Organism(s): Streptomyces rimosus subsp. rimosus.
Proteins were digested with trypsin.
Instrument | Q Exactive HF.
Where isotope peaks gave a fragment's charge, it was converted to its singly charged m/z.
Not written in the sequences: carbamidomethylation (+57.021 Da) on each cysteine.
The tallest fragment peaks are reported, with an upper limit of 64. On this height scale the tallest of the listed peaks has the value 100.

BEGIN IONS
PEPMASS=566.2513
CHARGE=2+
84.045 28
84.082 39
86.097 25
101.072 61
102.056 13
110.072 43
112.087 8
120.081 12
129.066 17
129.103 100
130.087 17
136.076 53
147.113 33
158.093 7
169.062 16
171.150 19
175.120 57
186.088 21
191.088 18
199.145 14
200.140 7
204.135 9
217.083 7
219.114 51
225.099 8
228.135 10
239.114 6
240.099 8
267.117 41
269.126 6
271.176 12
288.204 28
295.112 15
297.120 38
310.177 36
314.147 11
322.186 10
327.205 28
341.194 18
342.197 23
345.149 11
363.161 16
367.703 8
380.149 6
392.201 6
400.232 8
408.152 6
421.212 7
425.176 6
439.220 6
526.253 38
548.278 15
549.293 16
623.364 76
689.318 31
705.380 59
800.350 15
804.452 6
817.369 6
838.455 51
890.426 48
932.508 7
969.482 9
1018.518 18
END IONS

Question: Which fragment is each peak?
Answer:
* 84.045 = imm(E-H2O)
* 84.082 = imm(K-NH3)
* 101.072 = imm(Q)
* 102.056 = a1
* 129.103 = y1-H2O
* 130.087 = y1-NH3
* 136.076 = imm(Y)
* 147.113 = y1
* 169.062 = b2-H2O
* 297.120 = b3-H2O
* 310.177 = y2
* 314.147 = int(GQQ)
* 380.149 = int(YSE)
* 421.212 = y3-H2O
* 425.176 = b4-H2O
* 439.220 = y3
* 526.253 = y4
* 689.318 = y5
* 800.350 = y6-NH3
* 817.369 = y6

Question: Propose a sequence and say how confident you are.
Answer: EGQQYSEYK, probability 0.99

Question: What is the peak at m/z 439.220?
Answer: That peak, m/z 439.220, is y3: the last 3 residues (EYK), charge 1+.

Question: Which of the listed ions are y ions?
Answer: y1, y2, y3, y4, y5 and y6.

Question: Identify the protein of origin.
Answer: D-alanyl-D-alanine carboxypeptidase DacF (dacF, A0ABY3Z4N3), residues 664 to 672.